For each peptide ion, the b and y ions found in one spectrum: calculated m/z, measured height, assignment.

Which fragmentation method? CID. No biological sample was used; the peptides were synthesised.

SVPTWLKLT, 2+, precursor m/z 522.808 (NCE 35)
187.108[2] b2
361.245[1] y3
429.758[100] y7²⁺
463.279[3] b8²⁺
474.329[1] y4
660.408[1] y5
858.508[11] y7
925.551[3] b8

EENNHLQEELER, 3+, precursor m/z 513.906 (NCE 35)
175.119[8] y1
209.126[3] y3²⁺
259.092[5] b2
273.648[5] y4²⁺
304.162[27] y2
338.169[13] y5²⁺
369.164[25] b6²⁺
402.198[25] y6²⁺
417.246[44] y3
433.194[4] b7²⁺
458.740[17] y7²⁺
527.270[24] y8²⁺
546.288[40] y4
562.236[1] b9²⁺
584.291[27] y9²⁺
624.237[4] b5
641.313[29] y10²⁺
675.331[100] y5
705.834[1] y11²⁺
737.321[3] b6
803.389[5] y6

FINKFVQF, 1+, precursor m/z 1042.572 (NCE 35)
375.203[7] b3
503.298[19] b4
650.366[44] b5
668.377[9] y5
749.434[100] b6
782.420[17] y6
877.493[67] b7
895.504[2] y7

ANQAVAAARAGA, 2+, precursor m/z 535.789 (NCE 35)
186.087[2] b2
218.114[9] y3
294.167[1] y7²⁺
314.146[10] b3
343.701[1] y8²⁺
374.215[35] y4
379.219[2] y9²⁺
385.183[24] b4
427.236[10] b9²⁺
443.249[14] y10²⁺
445.252[45] y5
462.754[16] b10²⁺
484.251[56] b5
491.265[25] b11²⁺
500.270[7] y11²⁺
516.289[49] y6
555.289[17] b6
587.326[100] y7
626.326[19] b7
686.394[47] y8
697.363[20] b8
757.432[24] y9
853.464[25] b9
885.490[4] y10
924.501[8] b10

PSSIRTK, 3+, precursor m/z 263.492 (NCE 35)
147.113[4] y1
185.092[4] b2
271.158[6] b5²⁺
302.692[18] y5²⁺
321.682[6] b6²⁺
346.208[100] y6²⁺
404.262[2] y3

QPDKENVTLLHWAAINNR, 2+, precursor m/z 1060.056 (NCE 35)
587.326[14] y5
658.363[21] y6
825.939[14] y14²⁺
844.442[29] y7
889.987[100] y15²⁺
947.500[57] y16²⁺
973.000[7] b17²⁺
981.501[43] y8
996.026[50] y17²⁺
1025.526[7] b9
1094.585[21] y9
1207.669[14] y10
1308.717[14] y11
1521.828[7] y13

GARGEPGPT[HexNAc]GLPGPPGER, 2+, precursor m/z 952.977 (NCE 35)
285.167[4] b3
342.188[3] b4
458.236[2] y4
471.231[47] b5
555.289[8] y5
568.284[1] b6
612.310[3] y6
625.305[4] b7
675.836[3] b13²⁺
709.363[49] y7
717.865[1] y13²⁺
822.447[7] y8
879.468[9] y9
888.947[6] y16²⁺
924.466[1] y17²⁺
1026.485[2] b9
1083.506[4] b10
1196.591[15] b11
1280.648[6] y11
1337.670[2] y12
1350.665[9] b13
1434.722[100] y13
1563.765[2] y14
1620.786[14] y15
1730.834[25] b17

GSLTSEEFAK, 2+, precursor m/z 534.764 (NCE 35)
218.150[5] y2
258.145[7] b3
359.193[35] b4
365.218[10] y3
406.195[3] y7²⁺
446.225[7] b5
462.737[64] y8²⁺
494.261[12] y4
506.253[3] y9²⁺
575.267[4] b6
623.304[28] y5
704.310[6] b7
710.336[94] y6
811.383[100] y7
851.378[7] b8
922.415[13] b9
924.467[11] y8

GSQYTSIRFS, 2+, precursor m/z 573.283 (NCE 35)
253.118[43] y2
273.119[11] b3
355.695[6] y6²⁺
409.219[86] y3
436.183[29] b4
437.227[8] y7²⁺
447.227[34] b8²⁺
501.256[47] y8²⁺
520.762[71] b9²⁺
522.303[42] y4
537.230[48] b5
544.772[12] y9²⁺
609.336[74] y5
624.262[15] b6
710.383[85] y6
737.346[49] b7
873.446[53] y7
893.448[100] b8
1001.505[2] y8
1040.516[4] b9

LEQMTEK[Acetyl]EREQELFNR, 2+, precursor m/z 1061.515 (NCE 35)
371.193[8] b3
436.230[10] y3
502.233[2] b4
516.239[1] b8²⁺
546.283[13] y8²⁺
549.314[56] y4
603.281[2] b5
610.805[2] y9²⁺
658.811[1] b10²⁺
678.357[13] y5
695.857[63] y10²⁺
722.840[2] b11²⁺
732.323[3] b6
760.379[4] y11²⁺
787.362[4] b12²⁺
806.416[38] y6
810.902[8] y12²⁺
843.904[3] b13²⁺
876.423[12] y13²⁺
902.429[4] b7
917.438[15] b14²⁺
935.458[39] y7
940.452[100] y14²⁺
974.459[1] b15²⁺
1004.973[9] y15²⁺
1031.471[24] b8
1091.559[18] y8
1187.573[18] b9
1220.602[3] y9
1316.615[30] b10
1390.707[2] y10
1444.674[10] b11
1573.716[48] b12
1686.800[13] b13
1833.869[5] b14
1947.912[13] b15

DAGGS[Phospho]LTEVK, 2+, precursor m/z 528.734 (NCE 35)
187.071[32] b2
244.093[78] b3
246.181[30] y2
295.181[2] y5²⁺
301.114[9] b4
375.224[18] y3
378.681[1] y6²⁺
407.191[3] y7²⁺
435.702[30] y8²⁺
468.113[4] b5
471.221[57] y9²⁺
476.271[29] y4
581.197[5] b6
589.356[9] y5
682.244[3] b7
756.354[9] y6
811.287[7] b8
813.375[20] y7
870.397[100] y8
910.355[13] b9